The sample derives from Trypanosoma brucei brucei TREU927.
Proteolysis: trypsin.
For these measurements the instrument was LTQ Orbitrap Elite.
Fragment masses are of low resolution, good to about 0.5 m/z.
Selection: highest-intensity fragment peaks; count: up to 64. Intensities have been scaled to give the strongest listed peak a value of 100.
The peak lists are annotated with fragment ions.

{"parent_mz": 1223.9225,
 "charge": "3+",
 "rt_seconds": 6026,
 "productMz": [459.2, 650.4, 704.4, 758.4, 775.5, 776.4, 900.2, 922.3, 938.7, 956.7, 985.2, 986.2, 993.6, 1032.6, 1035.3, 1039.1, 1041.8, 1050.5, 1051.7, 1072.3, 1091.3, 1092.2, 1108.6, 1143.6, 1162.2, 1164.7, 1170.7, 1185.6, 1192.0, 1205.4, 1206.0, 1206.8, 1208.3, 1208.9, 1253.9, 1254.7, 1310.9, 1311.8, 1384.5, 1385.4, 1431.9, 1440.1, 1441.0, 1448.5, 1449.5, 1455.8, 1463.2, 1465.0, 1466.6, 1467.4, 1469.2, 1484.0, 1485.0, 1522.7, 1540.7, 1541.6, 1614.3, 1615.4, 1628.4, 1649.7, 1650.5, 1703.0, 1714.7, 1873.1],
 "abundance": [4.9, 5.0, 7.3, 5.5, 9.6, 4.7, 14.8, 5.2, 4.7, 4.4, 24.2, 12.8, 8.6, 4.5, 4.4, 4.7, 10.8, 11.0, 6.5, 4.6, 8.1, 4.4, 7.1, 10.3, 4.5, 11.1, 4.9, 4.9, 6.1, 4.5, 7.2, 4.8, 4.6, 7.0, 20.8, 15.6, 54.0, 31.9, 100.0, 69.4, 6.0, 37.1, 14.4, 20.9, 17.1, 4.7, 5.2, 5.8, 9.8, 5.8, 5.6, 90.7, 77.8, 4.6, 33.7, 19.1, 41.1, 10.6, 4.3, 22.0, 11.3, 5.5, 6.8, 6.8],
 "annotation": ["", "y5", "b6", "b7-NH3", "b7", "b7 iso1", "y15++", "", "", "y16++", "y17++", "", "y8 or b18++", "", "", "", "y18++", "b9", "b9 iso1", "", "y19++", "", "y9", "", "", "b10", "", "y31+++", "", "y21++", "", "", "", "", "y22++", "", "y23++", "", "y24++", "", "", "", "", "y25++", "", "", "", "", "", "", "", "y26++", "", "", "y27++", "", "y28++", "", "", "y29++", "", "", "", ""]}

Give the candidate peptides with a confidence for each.
DQEAFLAQFNPLDVLGLNESC[Carbamidomethyl]TVDDIDEAFKR, 99%

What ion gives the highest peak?
The ion y24++ accounts for m/z 1384.5: the last 24 residues (FNPLDVLGLNESCTVDDIDEAFKR), charge 2+.

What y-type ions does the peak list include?
y5, y9, y15, y16, y17, y18, y19, y21, y22, y23, y24, y25, y26, y27, y28, y29 and y31.

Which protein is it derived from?
J domain-containing protein (Tb11.03.0510, Q387J4), residues 60 to 91.

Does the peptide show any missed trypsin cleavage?
1 missed: after K31.